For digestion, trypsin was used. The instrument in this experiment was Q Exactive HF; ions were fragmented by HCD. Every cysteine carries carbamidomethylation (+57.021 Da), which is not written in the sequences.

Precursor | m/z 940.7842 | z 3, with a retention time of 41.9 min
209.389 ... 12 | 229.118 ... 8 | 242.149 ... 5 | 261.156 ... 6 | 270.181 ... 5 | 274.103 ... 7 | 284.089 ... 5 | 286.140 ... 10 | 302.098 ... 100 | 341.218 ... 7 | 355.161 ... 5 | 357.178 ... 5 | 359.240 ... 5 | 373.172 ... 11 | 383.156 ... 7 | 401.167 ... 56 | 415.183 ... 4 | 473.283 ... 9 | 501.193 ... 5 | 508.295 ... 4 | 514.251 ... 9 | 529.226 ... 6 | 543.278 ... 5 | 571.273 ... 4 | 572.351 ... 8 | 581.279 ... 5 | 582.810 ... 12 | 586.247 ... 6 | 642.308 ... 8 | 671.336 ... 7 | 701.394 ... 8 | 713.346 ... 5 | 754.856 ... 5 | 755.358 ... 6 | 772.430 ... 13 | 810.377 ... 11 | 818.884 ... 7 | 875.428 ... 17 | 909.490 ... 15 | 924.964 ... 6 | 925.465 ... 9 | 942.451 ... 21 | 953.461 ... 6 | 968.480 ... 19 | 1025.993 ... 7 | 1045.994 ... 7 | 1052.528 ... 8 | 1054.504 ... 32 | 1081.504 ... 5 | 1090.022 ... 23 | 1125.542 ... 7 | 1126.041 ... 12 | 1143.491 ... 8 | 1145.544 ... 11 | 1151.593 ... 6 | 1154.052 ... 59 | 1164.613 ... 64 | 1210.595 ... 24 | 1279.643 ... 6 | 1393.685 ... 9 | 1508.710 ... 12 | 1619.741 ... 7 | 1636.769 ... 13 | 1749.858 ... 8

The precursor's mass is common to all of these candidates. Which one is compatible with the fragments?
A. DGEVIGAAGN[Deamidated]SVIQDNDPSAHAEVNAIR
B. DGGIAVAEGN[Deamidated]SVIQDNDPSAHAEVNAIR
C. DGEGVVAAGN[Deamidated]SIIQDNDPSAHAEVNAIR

A, DGEVIGAAGN[Deamidated]SVIQDNDPSAHAEVNAIR.

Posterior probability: 0.99
Marked peaks:
ion	m/z
int. EV	229.118
int. IQ	242.149
int. VIG	270.181
a3	274.103
b3-18	284.089
int. GEV	286.140
b3	302.098
int. VIQ	341.218
int. IQD	357.178
y3	359.240
a4	373.172
b4-18	383.156
b4	401.167
y4	473.283
b5	514.251
a6	543.278
b6	571.273
y5	572.351
y11(2+)	582.810
b7	642.308
y6	701.394
b8	713.346
y14(2+)	754.856
y14(2+) M+1	755.358
y7	772.430
y15-17(2+)	810.377
y15(2+)	818.884
y16(2+)	875.428
y8	909.490
y17(2+)	924.964
y17(2+) M+1	925.465
y18(2+)	968.480
y19(2+)	1025.993
y20-17(2+)	1045.994
y20(2+)	1054.504
y21-17(2+)	1081.504
y21(2+)	1090.022
y22(2+)	1125.542
y22(2+) M+1	1126.041
y23-17(2+)	1145.544
y23(2+)	1154.052
y11	1164.613
y24(2+)	1210.595
y12	1279.643
y13	1393.685
y14	1508.710
y15-17	1619.741
y15	1636.769
y16	1749.858